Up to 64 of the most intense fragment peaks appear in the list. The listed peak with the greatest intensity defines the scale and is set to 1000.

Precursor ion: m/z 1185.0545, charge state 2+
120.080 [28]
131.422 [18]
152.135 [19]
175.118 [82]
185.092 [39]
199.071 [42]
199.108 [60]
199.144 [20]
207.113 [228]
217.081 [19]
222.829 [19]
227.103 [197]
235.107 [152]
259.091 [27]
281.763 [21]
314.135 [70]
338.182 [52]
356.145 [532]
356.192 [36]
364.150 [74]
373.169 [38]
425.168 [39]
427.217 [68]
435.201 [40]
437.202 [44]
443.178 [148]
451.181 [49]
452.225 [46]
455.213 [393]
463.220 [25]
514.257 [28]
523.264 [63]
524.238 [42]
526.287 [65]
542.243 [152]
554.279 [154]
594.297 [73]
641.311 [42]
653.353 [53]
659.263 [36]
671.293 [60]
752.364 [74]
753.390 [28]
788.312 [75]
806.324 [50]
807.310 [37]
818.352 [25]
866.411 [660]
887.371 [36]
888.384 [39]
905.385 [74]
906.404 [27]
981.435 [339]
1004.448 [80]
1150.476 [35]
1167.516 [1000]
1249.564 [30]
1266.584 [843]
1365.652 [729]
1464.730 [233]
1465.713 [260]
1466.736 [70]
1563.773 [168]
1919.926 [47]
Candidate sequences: {"SFESPEEVVVVWDNGTAANYR": 0.99}
Modifications: none
Elemental formula: C105H153N27O36
Theoretical neutral mass: 2368.0972 Da
Precursor mass error: -1.1 ppm
Intensity explained: 83%
Backbone bonds with an ion: 16 of 20
Observed mass: 2368.094 Da
Order taken from the database: S1-F2, P5-E7, G15-T16
Interpreted peaks: 1167.516 y10, 1266.584 y11, 1365.652 y12, 866.411 y8, 356.145 internal PEE, 455.213 internal PEEV, 981.435 y9, 1464.730 y13, 207.113 a2, 227.103 internal PE, 554.279 internal PEEVV, 235.107 b2, 443.178 internal ESPE, 175.118 y1, 1004.448 b9, 788.312 b7-H2O, 752.364 y7, 905.385 b8, 364.150 b3, 594.297 y5, 314.135 internal ESP, 523.264 y4, 199.108 internal PE-CO, 653.353 internal PEEVVV, 338.182 y2, 806.324 b7, 451.181 b4, 452.225 y3, 199.071 internal ES-H2O, 435.201 y3-NH3, 185.092 internal SP, 659.263 b6-H2O, 887.371 b8-H2O, 1249.564 y11-NH3, 120.080 imm(F), 259.091 internal EE, 199.144 internal VV, 217.081 internal ES

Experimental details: Experimental condition: material: cells. Protein digestion was performed with trypsin. Measured on Orbitrap Fusion Lumos.